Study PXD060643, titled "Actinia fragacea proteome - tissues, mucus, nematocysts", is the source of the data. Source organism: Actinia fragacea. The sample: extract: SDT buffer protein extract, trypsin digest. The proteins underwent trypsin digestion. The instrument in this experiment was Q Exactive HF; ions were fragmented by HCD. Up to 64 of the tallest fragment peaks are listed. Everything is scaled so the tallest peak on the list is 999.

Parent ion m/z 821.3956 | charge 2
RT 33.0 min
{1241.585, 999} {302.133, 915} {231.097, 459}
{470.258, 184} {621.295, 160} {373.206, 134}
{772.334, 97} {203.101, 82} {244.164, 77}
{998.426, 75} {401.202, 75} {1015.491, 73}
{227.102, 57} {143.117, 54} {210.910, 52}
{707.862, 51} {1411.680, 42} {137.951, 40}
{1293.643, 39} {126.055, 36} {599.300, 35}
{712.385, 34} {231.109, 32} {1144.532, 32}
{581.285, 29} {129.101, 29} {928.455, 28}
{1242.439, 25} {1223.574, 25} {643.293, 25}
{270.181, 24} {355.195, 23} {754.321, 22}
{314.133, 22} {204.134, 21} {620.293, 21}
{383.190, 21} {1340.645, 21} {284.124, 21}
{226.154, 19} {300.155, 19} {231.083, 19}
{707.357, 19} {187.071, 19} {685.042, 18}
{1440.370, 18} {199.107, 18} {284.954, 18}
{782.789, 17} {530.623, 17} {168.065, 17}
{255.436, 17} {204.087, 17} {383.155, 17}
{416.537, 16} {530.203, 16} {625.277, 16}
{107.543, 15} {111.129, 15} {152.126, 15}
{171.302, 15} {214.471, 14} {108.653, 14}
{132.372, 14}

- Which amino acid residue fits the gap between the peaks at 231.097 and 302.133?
  The interval measures 71.036 and matches alanine (A), residue mass 71.037.

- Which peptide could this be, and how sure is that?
  TEAVPESSELEPEPK
Certainty: 0.99

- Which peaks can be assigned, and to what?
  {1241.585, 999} [y11] {302.133, 915} [b3] {231.097, 459} [b2]
{470.258, 184} [y4] {621.295, 160} [y11^2+] {373.206, 134} [y3]
{772.334, 97} [n/a] {203.101, 82} [a2] {244.164, 77} [y2]
{998.426, 75} [n/a] {401.202, 75} [b4] {1015.491, 73} [y9]
{227.102, 57} [internal PE] {143.117, 54} [n/a] {210.910, 52} [n/a]
{707.862, 51} [n/a] {1411.680, 42} [y13] {137.951, 40} [n/a]
{1293.643, 39} [n/a] {126.055, 36} [n/a] {599.300, 35} [y5]
{712.385, 34} [y6] {231.109, 32} [n/a] {1144.532, 32} [y10]
{581.285, 29} [y5-H2O] {129.101, 29} [y1-H2O] {928.455, 28} [y8]
{1242.439, 25} [n/a] {1223.574, 25} [y11-H2O] {643.293, 25} [internal PESSEL]
{270.181, 24} [n/a] {355.195, 23} [y3-H2O] {754.321, 22} [n/a]
{314.133, 22} [internal PES] {204.134, 21} [n/a] {620.293, 21} [n/a]
{383.190, 21} [b4-H2O] {1340.645, 21} [y12] {284.124, 21} [b3-H2O]
{226.154, 19} [y2-H2O] {300.155, 19} [internal EAV] {231.083, 19} [n/a]
{707.357, 19} [n/a] {187.071, 19} [n/a] {685.042, 18} [n/a]
{1440.370, 18} [n/a] {199.107, 18} [internal PE-CO] {284.954, 18} [n/a]
{782.789, 17} [n/a] {530.623, 17} [n/a] {168.065, 17} [n/a]
{255.436, 17} [n/a] {204.087, 17} [n/a] {383.155, 17} [n/a]
{416.537, 16} [n/a] {530.203, 16} [internal PESSE] {625.277, 16} [n/a]
{107.543, 15} [n/a] {111.129, 15} [n/a] {152.126, 15} [n/a]
{171.302, 15} [n/a] {214.471, 14} [n/a] {108.653, 14} [n/a]
{132.372, 14} [n/a]

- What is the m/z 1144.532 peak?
  The signal at m/z 1144.532 is annotated y10: the last 10 residues (ESSELEPEPK), charge 1+.

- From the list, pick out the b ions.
  b2, b3 and b4.

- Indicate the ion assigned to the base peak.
  Peak m/z 1241.585 -> y11: the last 11 residues (PESSELEPEPK), charge 1+.